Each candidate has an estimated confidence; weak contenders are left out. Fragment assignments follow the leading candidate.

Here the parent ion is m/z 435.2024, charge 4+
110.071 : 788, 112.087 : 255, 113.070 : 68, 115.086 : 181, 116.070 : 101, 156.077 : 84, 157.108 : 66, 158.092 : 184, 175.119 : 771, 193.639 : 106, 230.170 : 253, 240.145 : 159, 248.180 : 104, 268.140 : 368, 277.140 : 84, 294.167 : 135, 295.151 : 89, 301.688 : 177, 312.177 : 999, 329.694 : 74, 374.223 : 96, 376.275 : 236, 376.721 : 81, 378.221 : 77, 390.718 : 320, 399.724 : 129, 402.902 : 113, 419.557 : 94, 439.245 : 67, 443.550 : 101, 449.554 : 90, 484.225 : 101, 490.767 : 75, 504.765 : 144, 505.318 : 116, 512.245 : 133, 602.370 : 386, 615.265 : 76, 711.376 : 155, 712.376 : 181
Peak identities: 175.12 y1+ +R, 312.18 y2+ +H, 484.23 y4+ +GD, 615.27 y5+ +M, 193.64 b1++ +[TMT6plex]-R, 157.11 y1-H2O+, 158.09 y1-NH3+, 294.17 y2-H2O+, 295.15 y2-NH3+, 110.07 imm(H), 112.09 imm(R-NH3), 230.17 cleaved tag
Proposed peptides:
1. [TMT6plex]-REGS[Phospho]RPMMGDHR (0.90)
Mods: a TMT 6/10/11-plex tag on the N-terminus and phosphorylation on S4 | Precursor mass error: +0.1 ppm | Cleavages seen: 5 of 11 | Source protein: Scaffold attachment factor B2 (SAFB2, Q14151) | Residues: 784-795 | Observed mass: 1736.780 Da

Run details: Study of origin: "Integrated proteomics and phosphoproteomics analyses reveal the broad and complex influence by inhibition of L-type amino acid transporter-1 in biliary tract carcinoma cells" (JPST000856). The sample under study is from Homo sapiens. Conditions of this sample: strain: KKU-213; material: biliary tract cancer cells; extract: IMAC phosphopeptide enrichment. The proteins underwent trypsin digestion. The mass spectrometer used for acquisition was Q Exactive.